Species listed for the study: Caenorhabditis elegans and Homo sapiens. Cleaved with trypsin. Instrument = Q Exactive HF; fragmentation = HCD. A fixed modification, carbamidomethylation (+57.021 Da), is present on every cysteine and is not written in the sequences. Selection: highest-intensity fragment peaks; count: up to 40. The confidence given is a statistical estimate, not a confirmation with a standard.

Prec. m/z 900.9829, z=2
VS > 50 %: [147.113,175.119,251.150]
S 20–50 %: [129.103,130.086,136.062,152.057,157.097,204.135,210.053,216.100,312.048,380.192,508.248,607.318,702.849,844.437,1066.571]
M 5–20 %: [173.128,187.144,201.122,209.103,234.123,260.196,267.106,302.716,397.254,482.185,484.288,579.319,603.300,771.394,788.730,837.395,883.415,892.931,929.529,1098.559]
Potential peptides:
#1 LHEQVQHFAGGLSHLK | almost certain
Mods: none
Mass error: +4.5 ppm
Bonds covered: 11 of 15
Source protein: Probable dynactin subunit 2 (dnc-2, Q09248)
Organism: Caenorhabditis elegans
Stretches of unproven order: F8-L12
Peak identities: b2 251.15, y1 147.11, b3 380.19, y10 1066.57, y1-NH3 130.09, y15++ 844.44, y1-H2O 129.10, b5 607.32, b4 508.25, b13++ 702.85, y9 929.53, y3 397.25, b14++ 771.39, int(LS-CO) 173.13, y4 484.29, y2 260.20, int(LS) 201.12